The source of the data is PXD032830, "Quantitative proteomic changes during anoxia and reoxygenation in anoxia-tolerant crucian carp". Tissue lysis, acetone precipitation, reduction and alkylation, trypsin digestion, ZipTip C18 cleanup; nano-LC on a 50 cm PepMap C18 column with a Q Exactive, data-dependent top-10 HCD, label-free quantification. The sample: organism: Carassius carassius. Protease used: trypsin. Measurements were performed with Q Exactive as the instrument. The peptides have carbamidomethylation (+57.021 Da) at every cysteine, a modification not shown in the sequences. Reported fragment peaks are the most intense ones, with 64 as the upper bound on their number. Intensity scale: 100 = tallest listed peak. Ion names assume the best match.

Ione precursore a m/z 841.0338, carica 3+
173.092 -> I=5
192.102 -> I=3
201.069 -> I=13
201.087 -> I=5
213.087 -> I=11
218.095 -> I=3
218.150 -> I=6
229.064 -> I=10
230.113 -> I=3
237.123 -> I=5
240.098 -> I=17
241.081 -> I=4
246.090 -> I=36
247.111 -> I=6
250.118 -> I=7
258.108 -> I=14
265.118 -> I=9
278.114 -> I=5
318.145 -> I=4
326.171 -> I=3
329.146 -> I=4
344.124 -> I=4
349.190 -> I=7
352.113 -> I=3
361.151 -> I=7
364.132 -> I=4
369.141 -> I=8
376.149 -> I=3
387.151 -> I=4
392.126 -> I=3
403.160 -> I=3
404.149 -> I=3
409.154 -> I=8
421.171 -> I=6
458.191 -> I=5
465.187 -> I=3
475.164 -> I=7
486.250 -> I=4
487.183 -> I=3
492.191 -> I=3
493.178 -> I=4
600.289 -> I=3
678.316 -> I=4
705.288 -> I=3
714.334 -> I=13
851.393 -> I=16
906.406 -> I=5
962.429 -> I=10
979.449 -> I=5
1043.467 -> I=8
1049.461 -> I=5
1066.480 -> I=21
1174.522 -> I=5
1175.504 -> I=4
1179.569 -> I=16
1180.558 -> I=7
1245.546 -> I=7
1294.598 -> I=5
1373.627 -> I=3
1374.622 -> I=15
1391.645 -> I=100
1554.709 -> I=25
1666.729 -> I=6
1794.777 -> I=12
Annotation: 218.15 [y2]; 349.19 [y3]; 486.25 [y4]; 600.29 [y5]; 714.33 [y6]; 851.39 [y7]; 979.45 [y8]; 1066.48 [y9]; 1179.57 [y10]; 1294.60 [y11]; 1391.65 [y12]; 1554.71 [y13]; 906.41 [y15 2+]; 246.09 [b2]; 409.15 [b3]; 962.43 [y8-NH3]; 1049.46 [y9-NH3]; 1373.63 [y12-H2O]; 1374.62 [y12-NH3]; 1666.73 [y14-NH3]; 1794.78 [y15-NH3]; 229.06 [b2-NH3]; 392.13 [b3-NH3]; 492.19 [b4-H2O]; 493.18 [b4-NH3]; 218.10 [a2]; 173.09 [int(TA)]; 201.09 [int(AE)]; 213.09 [int(PD)]; 230.11 [int(EQ-CO)]; 237.12 [int(YT-CO)]; 240.10 [int(EQ-H2O)]; 250.12 [int(NY-CO)]; 258.11 [int(EQ)]; 265.12 [int(YT)]; 278.11 [int(NY)]; 326.17 [int(PDL)]; 329.15 [int(AEQ)]; 369.14 [int(EQE-H2O)]; 376.15 [int(YPD)]; 387.15 [int(EQE)]; 403.16 [int(QEY-H2O)]; 421.17 [int(QEY)]; 458.19 [int(AEQE)]; 678.32 [int(PDLSQH)]
Peptide call: MNYTAEQEYPDLSQHNNHMAK
How sure: high
Mods: none | Monoisotopic mass: 2520.0798 Da | Error: -0.1 ppm | Cleavages seen: 15 of 20 | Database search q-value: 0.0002 | Neutral mass: 2520.080 Da | Residues whose order the peaks leave open: M1-N2, T4-E6, Q7-E8, A20-K21